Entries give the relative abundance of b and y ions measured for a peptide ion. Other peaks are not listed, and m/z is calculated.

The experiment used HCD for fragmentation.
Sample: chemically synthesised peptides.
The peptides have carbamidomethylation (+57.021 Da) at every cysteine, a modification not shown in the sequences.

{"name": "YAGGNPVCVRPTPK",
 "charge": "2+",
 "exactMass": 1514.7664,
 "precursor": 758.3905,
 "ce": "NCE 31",
 "ms2": [[147.11,7,"y1"],[235.11,14,"b2"],[244.17,13,"y2"],[292.13,3,"b3"],[463.19,12,"b5"],[527.30,20,"y9 2+"],[584.32,4,"y10 2+"],[598.37,11,"y5"],[612.83,3,"y11 2+"],[641.34,26,"y12 2+"],[676.86,13,"y13 2+"],[697.44,7,"y6"],[857.47,24,"y7"],[956.53,11,"y8"],[1053.59,100,"y9"],[1074.51,2,"b10"],[1167.63,9,"y10"],[1272.62,2,"b12"],[1281.67,11,"y12"],[1369.67,2,"b13"]]}

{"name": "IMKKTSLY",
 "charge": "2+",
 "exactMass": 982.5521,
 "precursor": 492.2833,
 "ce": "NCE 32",
 "ms2": [[182.08,53,"y1"],[245.13,14,"b2"],[295.17,9,"y2"],[345.20,3,"b6 2+"],[370.22,9,"y6 2+"],[373.23,2,"b3"],[401.75,5,"b7 2+"],[435.74,43,"y7 2+"],[501.32,3,"b4"],[602.37,3,"b5"],[611.34,31,"y5"],[689.40,59,"b6"],[739.43,100,"y6"],[802.49,12,"b7"],[870.48,57,"y7"]]}

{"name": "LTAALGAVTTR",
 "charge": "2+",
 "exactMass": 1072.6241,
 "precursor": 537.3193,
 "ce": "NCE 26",
 "ms2": [[175.12,3,"y1"],[215.14,50,"b2"],[276.17,4,"y2"],[286.18,12,"b3"],[357.21,63,"b4"],[359.22,10,"y7 2+"],[377.21,14,"y3"],[394.73,3,"y8 2+"],[430.25,8,"y9 2+"],[470.30,19,"b5"],[476.28,15,"y4"],[480.78,6,"y10 2+"],[527.32,2,"b6"],[547.32,15,"y5"],[598.36,2,"b7"],[604.34,100,"y6"],[717.43,33,"y7"],[788.46,19,"y8"],[859.50,38,"y9"],[960.55,5,"y10"]]}

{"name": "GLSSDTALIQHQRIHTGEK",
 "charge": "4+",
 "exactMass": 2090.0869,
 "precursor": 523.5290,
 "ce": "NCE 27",
 "ms2": [[147.11,11,"y1"],[171.11,32,"b2"],[258.14,7,"b3"],[333.18,5,"y3"],[434.22,5,"y4"],[449.58,4,"y11 3+"],[484.77,5,"y8 2+"],[487.28,7,"y12 3+"],[510.95,4,"y13 3+"],[544.64,19,"y14 3+"],[553.30,14,"y9 2+"],[571.28,4,"y5"],[582.98,21,"y15 3+"],[605.99,7,"b17 3+"],[611.99,33,"y16 3+"],[617.33,28,"y10 2+"],[626.32,5,"b12 2+"],[641.00,100,"y17 3+"],[673.87,44,"y11 2+"],[730.41,47,"y12 2+"],[765.93,44,"y13 2+"],[816.45,25,"y14 2+"],[873.97,37,"y15 2+"],[908.48,4,"b17 2+"],[917.48,4,"y16 2+"]]}

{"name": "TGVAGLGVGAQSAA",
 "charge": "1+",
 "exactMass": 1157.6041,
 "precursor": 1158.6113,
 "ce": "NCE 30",
 "ms2": [[159.08,5,"b2"],[161.09,7,"y2"],[248.12,9,"y3"],[258.14,9,"b3"],[329.18,36,"b4"],[376.18,55,"y4"],[386.20,48,"b5"],[447.22,12,"y5"],[499.29,59,"b6"],[504.24,27,"y6"],[556.31,93,"b7"],[603.31,48,"y7"],[655.38,98,"b8"],[660.33,100,"y8"],[712.40,39,"b9"],[773.42,25,"y9"],[783.44,46,"b10"],[830.44,48,"y10"],[911.49,30,"b11"],[998.53,16,"b12"],[1069.56,14,"b13"]]}

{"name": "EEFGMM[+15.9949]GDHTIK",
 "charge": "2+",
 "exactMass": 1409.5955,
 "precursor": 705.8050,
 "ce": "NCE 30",
 "ms2": [[147.11,27,"y1"],[259.09,56,"b2"],[260.20,13,"y2"],[361.24,14,"y3"],[406.16,4,"b3"],[409.20,5,"y7 2+"],[463.18,5,"b4"],[474.72,16,"y8 2+"],[498.30,26,"y4"],[503.23,32,"y9 2+"],[576.21,10,"b10 2+"],[576.76,100,"y10 2+"],[594.22,3,"b5"],[613.33,4,"y5"],[641.28,8,"y11 2+"],[670.35,50,"y6"],[817.39,45,"y7"],[948.43,16,"y8"],[1005.45,54,"y9"],[1050.37,2,"b9"],[1151.41,2,"b10"],[1152.52,29,"y10"],[1264.50,4,"b11"]]}

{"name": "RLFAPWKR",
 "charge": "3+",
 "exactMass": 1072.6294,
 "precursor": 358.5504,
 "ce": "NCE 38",
 "ms2": [[175.12,100,"y1"],[245.15,2,"y3 2+"],[270.19,63,"b2"],[293.68,12,"y4 2+"],[303.21,44,"y2"],[417.26,76,"b3"],[488.30,48,"b4"],[489.29,83,"y3"],[586.35,46,"y4"],[657.38,3,"y5"]]}

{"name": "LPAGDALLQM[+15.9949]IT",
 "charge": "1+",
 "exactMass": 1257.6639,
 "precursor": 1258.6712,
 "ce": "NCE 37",
 "ms2": [[211.14,15,"b2"],[339.20,8,"b4"],[454.23,22,"b5"],[525.27,100,"b6"],[638.35,51,"b7"],[751.43,10,"b8"],[879.49,10,"b9"]]}

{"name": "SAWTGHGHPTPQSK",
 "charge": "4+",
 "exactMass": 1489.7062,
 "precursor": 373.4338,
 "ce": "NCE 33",
 "ms2": [[147.11,15,"y1"],[159.08,29,"b2"],[230.13,24,"y4 2+"],[234.14,34,"y2"],[329.18,12,"y6 2+"],[349.16,1,"b7 2+"],[362.20,9,"y3"],[397.71,2,"y7 2+"],[426.22,1,"y8 2+"],[459.26,100,"y4"],[494.75,10,"y9 2+"],[523.26,6,"y10 2+"],[560.30,14,"y5"],[573.79,16,"y11 2+"],[657.36,33,"y6"],[794.42,4,"y7"],[851.44,9,"y8"]]}

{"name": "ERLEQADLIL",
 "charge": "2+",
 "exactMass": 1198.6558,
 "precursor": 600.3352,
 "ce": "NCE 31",
 "ms2": [[132.10,8,"y1"],[245.19,10,"y2"],[328.67,2,"b5 2+"],[364.19,3,"b6 2+"],[421.70,6,"b7 2+"],[528.28,3,"b4"],[656.34,6,"b5"],[727.37,5,"b6"],[842.40,100,"b7"],[955.48,85,"b8"],[1068.57,9,"b9"]]}

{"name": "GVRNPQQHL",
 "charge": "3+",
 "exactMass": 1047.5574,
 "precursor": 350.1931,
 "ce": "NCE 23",
 "ms2": [[132.10,5,"y1"],[157.10,5,"b2"],[214.12,2,"b4 2+"],[262.65,9,"b5 2+"],[269.16,14,"y2"],[311.67,100,"y5 2+"],[313.20,20,"b3"],[326.68,3,"b6 2+"],[397.22,14,"y3"],[427.24,100,"b4"],[446.74,55,"y7 2+"],[459.24,3,"b8 2+"],[496.28,4,"y8 2+"],[524.29,7,"b5"],[525.28,10,"y4"],[622.33,5,"y5"],[652.35,1,"b6"],[780.41,2,"b7"]]}

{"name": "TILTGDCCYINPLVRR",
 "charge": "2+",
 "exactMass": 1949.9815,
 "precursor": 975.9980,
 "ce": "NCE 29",
 "ms2": [[175.12,14,"y1"],[215.14,15,"b2"],[328.22,4,"b3"],[331.22,1,"y2"],[429.27,1,"b4"],[640.43,4,"y5"],[675.84,100,"y10 2+"],[733.36,4,"y11 2+"],[754.47,2,"y6"],[761.87,3,"y12 2+"],[812.39,6,"y13 2+"],[868.93,9,"y14 2+"],[925.47,2,"y15 2+"],[1030.62,2,"y8"],[1084.44,1,"b9"],[1190.65,1,"y9"],[1197.53,2,"b10"],[1311.57,2,"b11"],[1350.68,2,"y10"],[1522.73,2,"y12"],[1776.88,5,"b15"]]}